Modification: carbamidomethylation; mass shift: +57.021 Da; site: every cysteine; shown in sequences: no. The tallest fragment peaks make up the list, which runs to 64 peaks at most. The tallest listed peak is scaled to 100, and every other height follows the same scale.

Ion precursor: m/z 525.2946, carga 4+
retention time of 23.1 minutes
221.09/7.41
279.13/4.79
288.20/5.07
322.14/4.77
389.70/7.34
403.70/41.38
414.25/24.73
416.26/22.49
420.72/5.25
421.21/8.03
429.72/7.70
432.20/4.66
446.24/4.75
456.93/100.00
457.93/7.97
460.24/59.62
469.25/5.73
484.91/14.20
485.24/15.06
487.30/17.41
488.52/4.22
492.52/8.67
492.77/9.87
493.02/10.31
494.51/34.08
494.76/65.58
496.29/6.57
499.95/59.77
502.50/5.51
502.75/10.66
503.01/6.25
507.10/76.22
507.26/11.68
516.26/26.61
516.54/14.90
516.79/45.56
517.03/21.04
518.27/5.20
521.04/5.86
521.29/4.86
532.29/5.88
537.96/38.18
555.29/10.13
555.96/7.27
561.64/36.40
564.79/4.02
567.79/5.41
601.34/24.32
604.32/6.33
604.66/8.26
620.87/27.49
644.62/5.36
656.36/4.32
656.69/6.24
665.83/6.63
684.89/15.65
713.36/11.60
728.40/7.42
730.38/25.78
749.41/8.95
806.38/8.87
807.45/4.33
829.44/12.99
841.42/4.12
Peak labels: 288.20 y2 | 416.26 y3 | 487.30 y4 | 601.34 y5 | 730.38 y6 | 429.72 y7^2 | 620.87 b10^2 | 414.25 b10^3 | 684.89 b11^2 | 456.93 b11^3 | 749.41 b12^2 | 499.95 b12^3 | 537.96 b13^3 | 561.64 b14^3 | 604.32 b15^3 | 656.36 b16^3 | 713.36 y6-NH3 | 841.42 y7-NH3 | 420.72 y7-H2O^2 | 421.21 y7-NH3^2 | 521.04 parent-NH3^4 | 485.24 internal-LQEN | 521.29 parent-NH3^4 isotope | 604.66 b15^3 isotope | 656.69 b16^3 isotope
Ranked matches: {"RRRNKSLESLQENAQRL": "90%"}
Modifications: none; Calculated monoisotopic mass: 2097.1515 Da; Explained intensity: 45%; Bond coverage: 7 of 16; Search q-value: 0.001; Source protein: 60S ribosomal protein L13 (CHLRE_14g630100v5, A8IUV7); Taxon: Chlamydomonas reinhardtii; Observed mass: 2097.149 Da; Residues whose order the peaks leave open: R1-L10

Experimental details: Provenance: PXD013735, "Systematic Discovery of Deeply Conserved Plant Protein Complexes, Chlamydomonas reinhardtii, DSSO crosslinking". Taxonomy: Chlamydomonas reinhardtii. Sample details: run type: fraction series; strain: UTEX 90; material: whole-cell native extract; treatment: DSSO crosslinking (0.5 mM, 1 hour); extract: size exclusion chromatography fraction of native extract; fraction: SEC fraction 15. Proteins were proteolysed with chymotrypsin. The mass spectrometer used was Orbitrap Fusion Lumos, with CID as the fragmentation method.